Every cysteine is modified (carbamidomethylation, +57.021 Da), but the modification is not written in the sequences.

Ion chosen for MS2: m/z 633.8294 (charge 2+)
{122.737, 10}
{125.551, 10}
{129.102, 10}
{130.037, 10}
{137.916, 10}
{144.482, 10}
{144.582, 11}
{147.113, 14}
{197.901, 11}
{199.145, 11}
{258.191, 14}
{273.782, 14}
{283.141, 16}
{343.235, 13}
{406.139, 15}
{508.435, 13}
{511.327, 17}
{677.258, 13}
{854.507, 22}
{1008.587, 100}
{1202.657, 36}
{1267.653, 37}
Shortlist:
1. [-17.0265]-QM[+15.9949]PGQSKPAPVK (confidence 90%)
Chemical formula: C55H91N15O17S | Monoisotopic mass: 1265.6438 Da | Bonds covered: 5 of 11 | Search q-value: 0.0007 | Protein match: Bifunctional glutamate/proline--tRNA ligase (LOC113498448, A0A7E5W0U1) | Location: 710-721 | Organism: Trichoplusia ni | Order not shown by the fragments: Q1-M2, P3-G4, Q5-K7, P8-A9, P10-V11
Assigned peaks:
- y1, 147.113
- y3, 343.235
- y5, 511.327
- y8, 854.507
- y10, 1008.587
- y1-H2O, 129.102
- int(PGQ), 283.141

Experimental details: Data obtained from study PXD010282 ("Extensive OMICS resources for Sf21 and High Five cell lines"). Species in the dataset: Spodoptera frugiperda and Trichoplusia ni. The sample: strain: High Five; material: cells; extract: tryptic peptides, high pH reversed-phase prefractionated; method: MaxQuant Andromeda peak list, HCD FTMS. The protein sample was treated with trypsin for digestion. The software merged each recognised isotope cluster into one peak at charge 1.